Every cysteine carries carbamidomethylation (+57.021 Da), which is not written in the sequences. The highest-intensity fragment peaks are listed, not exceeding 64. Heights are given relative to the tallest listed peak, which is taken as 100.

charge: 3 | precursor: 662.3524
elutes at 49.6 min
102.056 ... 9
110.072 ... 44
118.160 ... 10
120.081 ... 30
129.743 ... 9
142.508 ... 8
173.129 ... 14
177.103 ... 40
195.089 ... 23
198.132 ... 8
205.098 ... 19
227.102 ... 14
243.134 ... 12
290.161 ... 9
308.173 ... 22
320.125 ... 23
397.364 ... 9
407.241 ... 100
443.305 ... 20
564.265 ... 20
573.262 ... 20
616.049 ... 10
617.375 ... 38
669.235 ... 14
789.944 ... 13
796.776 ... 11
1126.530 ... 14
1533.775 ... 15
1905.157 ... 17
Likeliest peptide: HGLVPIIEPEVDIHSSDK - strong
PTMs: none | Formula: C88H141N23O29 | Precursor error: +4.4 ppm | Backbone bonds with an ion: 6 of 17 | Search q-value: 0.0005 | Protein match: Fructose-bisphosphate aldolase class 1 (fda, A0AA87NQC8) | Location: 169-186 | Neutral mass: 1984.035 Da | Order taken from the database: H1-G2, P5-I6, I7-E8, P9-I13, H14-K18
Assignments:
102.056: immonium E
110.072: immonium H
195.089: b2+
227.102: int EP
243.134: int IE
290.161: b3-H2O+
308.173: b3+
407.241: b4+
573.262: y5+
617.375: b6+
1126.530: y10+

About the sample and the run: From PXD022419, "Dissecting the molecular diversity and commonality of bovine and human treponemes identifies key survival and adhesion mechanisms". Recorded for this sample: material: cell pellet. Proteins were subjected to digestion with trypsin. These spectra were measured on Q Exactive.